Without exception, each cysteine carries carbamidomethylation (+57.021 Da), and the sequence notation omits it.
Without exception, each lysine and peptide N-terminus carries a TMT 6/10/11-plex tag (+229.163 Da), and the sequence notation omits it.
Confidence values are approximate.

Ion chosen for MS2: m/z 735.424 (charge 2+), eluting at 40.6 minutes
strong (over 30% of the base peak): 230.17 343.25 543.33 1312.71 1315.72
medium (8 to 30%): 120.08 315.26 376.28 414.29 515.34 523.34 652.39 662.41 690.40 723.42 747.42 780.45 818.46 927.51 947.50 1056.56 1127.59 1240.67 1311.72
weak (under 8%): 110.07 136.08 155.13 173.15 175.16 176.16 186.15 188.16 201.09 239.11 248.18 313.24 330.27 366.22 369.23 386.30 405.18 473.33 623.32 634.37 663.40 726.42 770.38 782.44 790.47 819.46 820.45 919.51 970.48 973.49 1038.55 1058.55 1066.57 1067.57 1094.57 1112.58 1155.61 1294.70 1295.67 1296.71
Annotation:
- 376.28: y1+ +K
- 523.34: y2+ +F
- 652.39: y3+ +E
- 723.42: y4+ +A
- 780.45: y5+ +G
- 927.51: y6+ +F
- 1056.56: y7+ +E
- 1127.59: y8+ +A
- 343.25: b1+ +L
- 414.29: b2+ +A
- 543.33: b3+ +E
- 690.40: b4+ +F
- 747.42: b5+ +G
- 818.46: b6+ +A
- 947.50: b7+ +E
- 1094.57: b8+ +F
- 1038.55: y7-H2O+
- 315.26: a1+
- 386.30: a2+
- 515.34: a3+
- 790.47: a6+
- 919.51: a7+
- 726.42: prec-H2O++
- 201.09: internal AE
- 405.18: internal AEFG
- 120.08: imm F
- 230.17: whole tag
Suggested sequence: LAEFGAEFK [almost certain, 99%]
Formula: C64[13C]8H110N12[15N]2O18 | Theoretical neutral mass: 1468.8332 Da | Share of listed intensity explained: 72% | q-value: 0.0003 | Taxon: Homo sapiens | Precursor neutral mass: 1468.833 Da

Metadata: Organism: Homo sapiens. Experimental condition: material: vitreous humor. The proteins were cleaved with trypsin. Run on Orbitrap Exploris 480, fragmented with HCD.